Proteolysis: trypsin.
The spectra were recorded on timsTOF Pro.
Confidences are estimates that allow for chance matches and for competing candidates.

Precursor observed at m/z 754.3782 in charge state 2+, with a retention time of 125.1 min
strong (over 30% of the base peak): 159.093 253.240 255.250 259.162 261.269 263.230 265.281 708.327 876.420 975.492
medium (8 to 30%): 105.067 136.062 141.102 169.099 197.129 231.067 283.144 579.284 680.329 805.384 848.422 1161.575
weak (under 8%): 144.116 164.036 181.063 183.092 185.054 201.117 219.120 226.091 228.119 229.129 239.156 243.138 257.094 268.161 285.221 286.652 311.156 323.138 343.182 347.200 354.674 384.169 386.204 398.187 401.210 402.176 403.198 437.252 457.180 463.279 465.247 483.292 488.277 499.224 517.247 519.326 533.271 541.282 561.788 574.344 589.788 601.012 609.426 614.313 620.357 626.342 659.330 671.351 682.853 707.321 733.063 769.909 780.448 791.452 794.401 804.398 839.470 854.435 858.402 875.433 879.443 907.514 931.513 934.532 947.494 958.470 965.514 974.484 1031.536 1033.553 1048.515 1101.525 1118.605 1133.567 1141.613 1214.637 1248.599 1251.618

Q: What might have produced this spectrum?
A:
* (+304.21)-C(+57.02)NEPAVWSQL, probability 99%

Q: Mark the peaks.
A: 533.27 -> y4, 465.25 -> b1, 579.28 -> b2, 708.33 -> b3, 805.38 -> b4, 876.42 -> b5, 975.49 -> b6, 1161.58 -> b7, 1248.60 -> b8, 243.14 -> y2-NH3, 858.40 -> b5-H2O, 958.47 -> b6-NH3, 437.25 -> a1, 680.33 -> a3, 848.42 -> a5, 947.49 -> a6, 1133.57 -> a7, 384.17 -> internal WSQ-H2O, 402.18 -> internal WSQ, 159.09 -> imm. W